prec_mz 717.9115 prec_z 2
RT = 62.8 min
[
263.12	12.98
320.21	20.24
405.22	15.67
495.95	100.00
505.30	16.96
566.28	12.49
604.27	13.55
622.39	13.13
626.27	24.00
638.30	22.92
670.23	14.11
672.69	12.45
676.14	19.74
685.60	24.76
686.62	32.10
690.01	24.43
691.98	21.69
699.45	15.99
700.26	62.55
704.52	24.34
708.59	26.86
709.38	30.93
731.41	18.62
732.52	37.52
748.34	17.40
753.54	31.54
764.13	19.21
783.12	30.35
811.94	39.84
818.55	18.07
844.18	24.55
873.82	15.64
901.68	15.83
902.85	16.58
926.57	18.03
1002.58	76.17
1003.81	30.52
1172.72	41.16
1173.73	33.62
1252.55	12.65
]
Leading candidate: YVGITGILLQETK
P(correct): 99%
Modifications: none
Elemental formula: C66H111N15O20
Theoretical neutral mass: 1433.8130 Da
Precursor error: -3.2 ppm
Matched intensity: 29%
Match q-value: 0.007
Organism: Homo sapiens
Peptide ends: one end was not made by the enzyme
Annotation: 263.12 [b2]; 320.21 [b3]; 405.22 [a4]; 505.30 [y4]; 704.52 [b7]; 709.38 [precursor-H2O^2+]; 731.41 [y6]; 901.68 [y8]; 1002.58 [y9]; 1172.72 [y11]; 1173.73 [y11 isotope]

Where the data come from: Sample origin: Homo sapiens. Protein digestion was performed with trypsin. MS/MS on LTQ Orbitrap Velos, fragmentation by CID. MS2 resolution: low (0.5 m/z tolerance).